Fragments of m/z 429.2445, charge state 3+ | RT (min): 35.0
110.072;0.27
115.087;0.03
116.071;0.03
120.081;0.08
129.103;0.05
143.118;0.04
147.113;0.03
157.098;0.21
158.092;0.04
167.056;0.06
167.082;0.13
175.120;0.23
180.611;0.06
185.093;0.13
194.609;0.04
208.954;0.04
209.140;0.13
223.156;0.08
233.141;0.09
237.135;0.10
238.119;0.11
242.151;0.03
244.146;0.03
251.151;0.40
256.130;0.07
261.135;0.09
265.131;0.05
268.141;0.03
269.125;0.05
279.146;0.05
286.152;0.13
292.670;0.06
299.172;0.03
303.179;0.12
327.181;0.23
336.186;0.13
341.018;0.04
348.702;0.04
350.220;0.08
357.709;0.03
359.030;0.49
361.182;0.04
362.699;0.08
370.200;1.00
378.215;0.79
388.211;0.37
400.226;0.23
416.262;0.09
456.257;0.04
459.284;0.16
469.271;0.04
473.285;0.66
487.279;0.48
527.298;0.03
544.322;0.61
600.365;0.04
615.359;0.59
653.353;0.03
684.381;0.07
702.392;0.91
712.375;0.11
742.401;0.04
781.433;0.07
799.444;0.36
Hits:
- HLHVPSAAGLQR (prob. 0.99)
Mods: none; Molecular formula: C56H92N20O15; Theoretical neutral mass: 1284.7051 Da; Precursor error: +5.1 ppm; Share of listed intensity explained: 79%; Cleavages seen: 10 of 11; Protein match: Kelch-like protein 34 (KLHL34, Q8N239); Neutral mass: 1284.712 Da
Interpreted peaks: 175.120 y1 +R, 303.179 y2 +Q, 416.262 y3 +L, 473.285 y4 +G, 544.322 y5 +A, 615.359 y6 +A, 702.392 y7 +S, 799.444 y8 +P, 400.226 y8++, 251.151 b2 +HL, 388.211 b3 +H, 194.609 b3++, 487.279 b4 +V, 244.146 b4++, 292.670 b5++ +P, 336.186 b6++ +S, 742.401 b7 +A, 158.092 y1-NH3, 286.152 y2-NH3, 456.257 y4-NH3, 527.298 y5-NH3, 684.381 y7-H2O, 781.433 y8-H2O, 233.141 b2-H2O, 370.200 b3-H2O, 469.271 b4-H2O, 653.353 b6-H2O, 327.181 b6-H2O++, 362.699 b7-H2O++, 223.156 a2, 459.284 a4, 157.098 internal PS-CO, 167.082 internal PS-H2O, 185.093 internal PS, 209.140 internal HV-CO, 237.135 internal HV, 238.119 internal PSA-H2O, 242.151 internal LQ, 256.130 internal PSA, 299.172 internal GLQ, 350.220 internal LHV, 110.072 immonium H

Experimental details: Sampled organism(s): Homo sapiens. Fragmentation mode: HCD.